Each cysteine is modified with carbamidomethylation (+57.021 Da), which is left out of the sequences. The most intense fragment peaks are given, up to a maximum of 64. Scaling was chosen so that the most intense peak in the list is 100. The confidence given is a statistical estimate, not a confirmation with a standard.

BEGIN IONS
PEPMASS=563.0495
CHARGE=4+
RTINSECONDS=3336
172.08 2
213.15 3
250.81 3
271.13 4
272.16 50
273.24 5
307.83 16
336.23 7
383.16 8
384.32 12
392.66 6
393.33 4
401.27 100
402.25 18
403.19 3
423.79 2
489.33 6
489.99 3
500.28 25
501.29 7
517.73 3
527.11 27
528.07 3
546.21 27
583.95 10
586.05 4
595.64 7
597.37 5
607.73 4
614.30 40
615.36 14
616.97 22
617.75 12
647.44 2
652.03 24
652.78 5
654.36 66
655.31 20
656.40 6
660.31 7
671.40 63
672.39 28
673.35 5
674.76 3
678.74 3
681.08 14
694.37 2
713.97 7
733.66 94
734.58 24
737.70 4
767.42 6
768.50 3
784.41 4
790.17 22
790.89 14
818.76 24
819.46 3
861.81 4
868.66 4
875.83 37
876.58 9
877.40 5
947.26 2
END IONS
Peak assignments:
401.27 → y3+
733.66 → b12++
654.36 → y11++ or y6-NH3+
671.40 → y6+
272.16 → y2+
614.30 → y5+
875.83 → b15++
672.39 → y6+ iso1
546.21 → b14+++ or b9++
527.11 → b13+++
500.28 → y4+
652.03 → b11++
818.76 → b14++
790.17 → b13++
616.97 → b16+++
402.25 → y3+ iso1
307.83 → y5++
615.36 → y5+ iso1
583.95 → b15+++
383.16 → y3-H2O+
501.29 → y4+ iso1
784.41 → y7+
423.79 → b7++
Best candidate: LSHLEHEPFVLYLGNVEPR (confidence 0.99)
Modified residues: none; Monoisotopic mass: 2248.1641 Da; Mass error: +2.1 ppm; Matched intensity: 75%; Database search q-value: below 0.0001; Protein match: Glycosyl transferase family 1 (H641_07727, U1EVH4); Residues: 163-181; Neutral mass: 2248.169 Da; Order taken from the database: L1-E7, P8-L11, P18-R19

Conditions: The specimen is from Cutibacterium granulosum DSM 20700. The proteins were cleaved with trypsin. The peptide ions were fragmented by CID; the mass spectrometer was Orbitrap Fusion Lumos. Fragment tolerance: 0.5 m/z.